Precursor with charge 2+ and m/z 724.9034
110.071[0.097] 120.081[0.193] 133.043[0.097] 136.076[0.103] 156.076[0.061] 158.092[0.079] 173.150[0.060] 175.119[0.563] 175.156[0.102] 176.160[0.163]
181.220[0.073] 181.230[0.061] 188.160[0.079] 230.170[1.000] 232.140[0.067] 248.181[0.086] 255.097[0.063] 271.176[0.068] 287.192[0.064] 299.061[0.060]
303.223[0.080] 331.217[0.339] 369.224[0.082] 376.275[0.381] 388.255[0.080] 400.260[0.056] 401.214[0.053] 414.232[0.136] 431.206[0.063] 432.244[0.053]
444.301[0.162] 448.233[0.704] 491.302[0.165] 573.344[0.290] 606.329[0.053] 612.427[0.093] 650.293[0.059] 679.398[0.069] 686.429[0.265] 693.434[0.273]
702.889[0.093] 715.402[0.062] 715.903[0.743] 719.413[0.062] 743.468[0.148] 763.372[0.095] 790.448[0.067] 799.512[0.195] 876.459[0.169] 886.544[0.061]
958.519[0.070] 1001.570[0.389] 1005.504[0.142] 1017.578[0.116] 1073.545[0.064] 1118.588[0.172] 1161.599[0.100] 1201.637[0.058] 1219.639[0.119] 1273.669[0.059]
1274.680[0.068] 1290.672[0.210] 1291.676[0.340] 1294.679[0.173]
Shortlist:
* (tmt)-TIEILSDC(cam)LR (99%)
Modified residues: a TMT 6/10/11-plex tag on the N-terminus and carbamidomethylation on C8 | Theoretical neutral mass: 1447.7908 Da | Order not fixed by the main ion series: none
Peak identities:
imm. C(cam) 133.043
y1-NH3 158.092
y1 175.119
whole tag 230.170
y2-NH3 271.176
a1 303.223
b1 331.217
y3-NH3 431.206
b2 444.301
y3 448.233
b3 573.344
y5 650.293
b4 686.429
precursor-H2O++ 715.903
y6 763.372
b5 799.512
y7 876.459
b6 886.544
b7 1001.570
y8 1005.504
y9 1118.588
b8 1161.599
b9 1274.680

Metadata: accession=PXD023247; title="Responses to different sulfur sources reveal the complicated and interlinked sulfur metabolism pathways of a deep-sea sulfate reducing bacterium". Sample from Oceanidesulfovibrio marinus. Cells lysed by sonication in 8 M urea; reduced, alkylated, trypsin digested; TMT labelled, pooled; high-pH reverse-phase fractionation; nanoLC-MS/MS on Q Exactive Plus, NSI positive mode, data-dependent acquisition. Recorded for this sample: run type: fraction series; strain: CS1; material: cells. Digestion protease: trypsin. MS instrument: Q Exactive Plus | fragmentation: HCD.